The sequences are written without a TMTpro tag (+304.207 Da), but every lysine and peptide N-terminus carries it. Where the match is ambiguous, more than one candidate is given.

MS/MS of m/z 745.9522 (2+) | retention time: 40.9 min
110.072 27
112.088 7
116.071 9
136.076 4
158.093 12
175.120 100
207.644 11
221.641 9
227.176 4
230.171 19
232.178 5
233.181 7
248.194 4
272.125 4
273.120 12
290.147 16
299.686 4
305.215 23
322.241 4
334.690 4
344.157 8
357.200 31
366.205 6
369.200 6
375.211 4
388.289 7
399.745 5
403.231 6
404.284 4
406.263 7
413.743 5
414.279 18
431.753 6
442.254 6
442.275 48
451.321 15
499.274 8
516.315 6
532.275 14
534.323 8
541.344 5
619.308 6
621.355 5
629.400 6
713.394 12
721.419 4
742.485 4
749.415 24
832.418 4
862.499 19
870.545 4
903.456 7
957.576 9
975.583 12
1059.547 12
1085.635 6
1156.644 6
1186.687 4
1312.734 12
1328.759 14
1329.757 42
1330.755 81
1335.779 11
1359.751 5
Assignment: TQSQLLIIDR, near certain
Modified residues: only the fixed ones; Formula: C59[13C]7H116N16[15N]2O20; Intensity explained: 36%; Backbone bonds with an ion: 9 of 9; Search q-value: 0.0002; Neutral mass: 1489.890 Da
Ion assignments:
| m/z | ion |
|---|---|
| 175.120 | y1 |
| 290.147 | y2 |
| 403.231 | y3 |
| 516.315 | y4 |
| 629.400 | y5 |
| 742.485 | y6 |
| 870.545 | y7 |
| 957.576 | y8 |
| 1085.635 | y9 |
| 406.263 | b1 |
| 534.323 | b2 |
| 621.355 | b3 |
| 749.415 | b4 |
| 862.499 | b5 |
| 975.583 | b6 |
| 158.093 | y1-NH3 |
| 273.120 | y2-NH3 |
| 721.419 | a4 |
| 344.157 | int QSQ |
| 112.088 | imm. R-NH3 |
| 305.215 | tag ion |

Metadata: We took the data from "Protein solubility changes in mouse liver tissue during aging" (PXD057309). Sample organism: Mus musculus. Recorded for this sample: run type: fraction series; material: liver; fraction: 40. For digestion, trypsin was used. Tandem mass spectra were obtained on Orbitrap Exploris 480 by means of HCD fragmentation.